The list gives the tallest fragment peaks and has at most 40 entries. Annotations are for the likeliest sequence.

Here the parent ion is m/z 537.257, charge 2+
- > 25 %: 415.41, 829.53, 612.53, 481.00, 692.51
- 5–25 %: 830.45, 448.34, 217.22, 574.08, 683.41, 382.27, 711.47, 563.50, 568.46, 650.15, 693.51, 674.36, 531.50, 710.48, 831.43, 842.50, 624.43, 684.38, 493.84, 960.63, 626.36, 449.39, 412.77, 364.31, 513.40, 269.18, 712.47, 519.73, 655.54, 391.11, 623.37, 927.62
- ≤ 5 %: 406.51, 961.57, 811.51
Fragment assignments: 448.34 y4; 563.50 y5; 692.51 y6; 829.53 y7; 415.41 y7²⁺; 960.63 y8; 481.00 y8²⁺; 382.27 b3; 626.36 b5; 683.41 b6; 927.62 b8; 674.36 y6-H2O; 811.51 y7-H2O; 364.31 b3-H2O; 217.22 a2; 449.39 y4 13C; 684.38 b6 13C; 693.51 y6 13C; 830.45 y7 13C; 961.57 y8 13C
Assignment: LMHEDGPFK
Certainty: 99%
Modifications: none; Calculated mass: 1072.5012 Da; Cleavages seen: 7 of 8; Order taken from the database: P7-F8

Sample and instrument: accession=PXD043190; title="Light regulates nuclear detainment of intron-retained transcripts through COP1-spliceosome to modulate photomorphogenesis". Species sampled: Arabidopsis thaliana. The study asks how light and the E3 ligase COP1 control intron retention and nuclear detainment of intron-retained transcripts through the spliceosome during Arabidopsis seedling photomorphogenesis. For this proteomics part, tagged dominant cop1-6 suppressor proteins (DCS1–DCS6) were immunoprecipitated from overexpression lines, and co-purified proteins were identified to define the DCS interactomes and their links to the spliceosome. Experimental condition: genotype: DCS4 overexpression (Flag tag); treatment: immunoprecipitation bait DCS4 (Flag tag). Protease used: trypsin. Spectra were recorded on Orbitrap Fusion using HCD fragmentation. Fragment tolerance: 0.5 m/z.